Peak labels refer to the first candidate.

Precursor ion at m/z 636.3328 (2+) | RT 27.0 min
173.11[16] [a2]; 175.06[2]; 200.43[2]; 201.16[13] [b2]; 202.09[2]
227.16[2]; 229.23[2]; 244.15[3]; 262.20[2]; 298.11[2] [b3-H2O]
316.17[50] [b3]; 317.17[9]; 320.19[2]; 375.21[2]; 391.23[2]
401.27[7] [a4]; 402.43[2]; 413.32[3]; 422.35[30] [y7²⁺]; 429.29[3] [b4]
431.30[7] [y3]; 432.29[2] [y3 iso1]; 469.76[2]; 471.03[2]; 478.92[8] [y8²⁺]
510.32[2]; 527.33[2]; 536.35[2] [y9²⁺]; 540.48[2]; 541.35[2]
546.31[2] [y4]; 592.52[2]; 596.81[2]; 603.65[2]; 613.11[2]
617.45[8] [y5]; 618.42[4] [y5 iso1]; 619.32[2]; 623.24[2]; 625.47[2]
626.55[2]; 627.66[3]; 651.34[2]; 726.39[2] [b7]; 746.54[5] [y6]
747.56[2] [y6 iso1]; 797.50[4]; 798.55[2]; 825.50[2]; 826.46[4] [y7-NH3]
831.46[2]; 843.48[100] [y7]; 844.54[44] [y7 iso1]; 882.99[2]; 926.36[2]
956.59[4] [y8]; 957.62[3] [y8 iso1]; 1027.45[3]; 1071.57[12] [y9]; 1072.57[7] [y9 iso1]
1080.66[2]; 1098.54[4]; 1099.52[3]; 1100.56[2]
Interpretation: SLDIPEADKQR, 99%
Modifications: none
Error: -0.5 ppm
Intensity explained: 79%
Bonds covered: 7 of 10
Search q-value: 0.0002
Measured neutral mass: 1270.651 Da
Residues whose order the peaks leave open: S1-L2, K9-R11

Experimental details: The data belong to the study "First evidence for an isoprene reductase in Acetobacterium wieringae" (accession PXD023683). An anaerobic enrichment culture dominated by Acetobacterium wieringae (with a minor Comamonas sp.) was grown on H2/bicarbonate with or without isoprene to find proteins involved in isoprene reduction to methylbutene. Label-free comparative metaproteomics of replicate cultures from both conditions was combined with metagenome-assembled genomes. Conditions of this sample: organism: enrichment culture (Acetobacterium wieringae and Comamonas sp.); material: cells; medium: H2/bicarbonate minimal medium; treatment: no isoprene; time: 10 days. Proteins were proteolysed with trypsin. The measurements used Orbitrap Fusion Lumos as the mass spectrometer and HCD for fragmentation. Fragment m/z values are accurate only to about 0.5.